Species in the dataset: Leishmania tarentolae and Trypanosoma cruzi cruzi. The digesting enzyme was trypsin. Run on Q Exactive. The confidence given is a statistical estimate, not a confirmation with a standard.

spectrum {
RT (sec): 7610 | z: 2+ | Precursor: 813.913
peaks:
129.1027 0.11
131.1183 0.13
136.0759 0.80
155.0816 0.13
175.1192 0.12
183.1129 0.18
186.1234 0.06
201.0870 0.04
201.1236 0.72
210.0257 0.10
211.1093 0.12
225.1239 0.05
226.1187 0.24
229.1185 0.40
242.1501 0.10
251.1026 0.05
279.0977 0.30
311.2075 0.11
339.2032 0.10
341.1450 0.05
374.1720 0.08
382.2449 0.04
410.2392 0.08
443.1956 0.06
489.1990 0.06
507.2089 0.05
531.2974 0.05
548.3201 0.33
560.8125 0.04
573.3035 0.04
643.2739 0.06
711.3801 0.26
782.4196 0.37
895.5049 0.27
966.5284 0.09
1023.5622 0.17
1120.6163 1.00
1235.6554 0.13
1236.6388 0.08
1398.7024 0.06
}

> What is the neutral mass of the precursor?
The expression (m/z − 1.00728) × 2 evaluates to 1625.811 Da.

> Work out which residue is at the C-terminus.
Arginine, R.

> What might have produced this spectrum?
1. EVYDPGALAYPLYR - 99%

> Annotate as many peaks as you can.
| m/z | ion |
|---|---|
| 1120.6163 | y10 |
| 136.0759 | Y immonium |
| 201.1236 | a2 |
| 229.1185 | b2 |
| 782.4196 | y6 |
| 548.3201 | y4 |
| 279.0977 | YD internal |
| 895.5049 | y7 |
| 711.3801 | y5 |
| 226.1187 | PGA internal |
| 1023.5622 | y9 |
| 155.0816 | PG internal |
| 175.1192 | y1 |
| 211.1093 | b2-H2O |
| 339.2032 | PGAL internal |
| 242.1501 | GAL internal |
| 374.1720 | b3-H2O |
| 410.2392 | PGALA internal |
| 489.1990 | b4-H2O |
| 1398.7024 | y12 |
| 643.2739 | b6-H2O |
| 507.2089 | b4 |
| 251.1026 | YD-CO internal |
| 341.1450 | DPGA internal |
| 531.2974 | y4-NH3 |
| 573.3035 | PGALAY internal |
| 560.8125 | y10(2+) |

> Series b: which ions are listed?
b2 and b4.

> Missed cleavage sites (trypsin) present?
Count: 0.